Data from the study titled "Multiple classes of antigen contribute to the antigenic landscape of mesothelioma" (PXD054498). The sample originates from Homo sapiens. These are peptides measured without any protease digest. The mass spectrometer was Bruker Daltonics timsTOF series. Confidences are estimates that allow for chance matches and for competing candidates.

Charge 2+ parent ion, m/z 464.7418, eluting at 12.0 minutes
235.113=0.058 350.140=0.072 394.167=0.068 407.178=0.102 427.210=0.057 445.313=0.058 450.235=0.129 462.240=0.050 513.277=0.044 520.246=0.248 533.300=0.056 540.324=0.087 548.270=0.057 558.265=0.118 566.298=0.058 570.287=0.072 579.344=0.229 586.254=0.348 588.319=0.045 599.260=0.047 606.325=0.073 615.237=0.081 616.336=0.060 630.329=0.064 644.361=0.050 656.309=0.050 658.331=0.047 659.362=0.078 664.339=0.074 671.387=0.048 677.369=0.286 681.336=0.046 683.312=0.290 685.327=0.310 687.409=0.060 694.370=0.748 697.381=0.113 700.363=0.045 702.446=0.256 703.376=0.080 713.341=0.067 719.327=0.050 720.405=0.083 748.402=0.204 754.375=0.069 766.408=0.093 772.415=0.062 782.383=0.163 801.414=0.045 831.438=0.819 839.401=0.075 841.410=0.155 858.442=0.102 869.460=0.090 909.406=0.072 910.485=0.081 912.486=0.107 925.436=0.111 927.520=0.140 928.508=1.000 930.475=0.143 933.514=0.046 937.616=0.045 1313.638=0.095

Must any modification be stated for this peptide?
No modifications to list.

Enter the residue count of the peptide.
It contains 8 residues.

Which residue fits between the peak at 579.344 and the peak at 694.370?
It works out to 115.026, which fits aspartate (D) (residue mass 115.027).

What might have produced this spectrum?
PHDIGYVK
Certainty: 0.99

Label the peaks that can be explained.
235.113 (b2+); 350.140 (b3+); 520.246 (b5+); 579.344 (y5+); 677.369 (y6-NH3+); 683.312 (b6+); 694.370 (y6+); 754.375 (a7+); 782.383 (b7+); 831.438 (y7+)

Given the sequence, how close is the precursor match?
theoretical_mz=464.7480; error=-13.3 ppm.

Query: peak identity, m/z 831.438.
Ion: y7+. m/z: 831.438. Corresponds to the last 7 residues (HDIGYVK), charge 1+.

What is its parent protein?
N-acetyl-D-glucosamine kinase (NAGK, Q9UJ70), residues 178 to 185.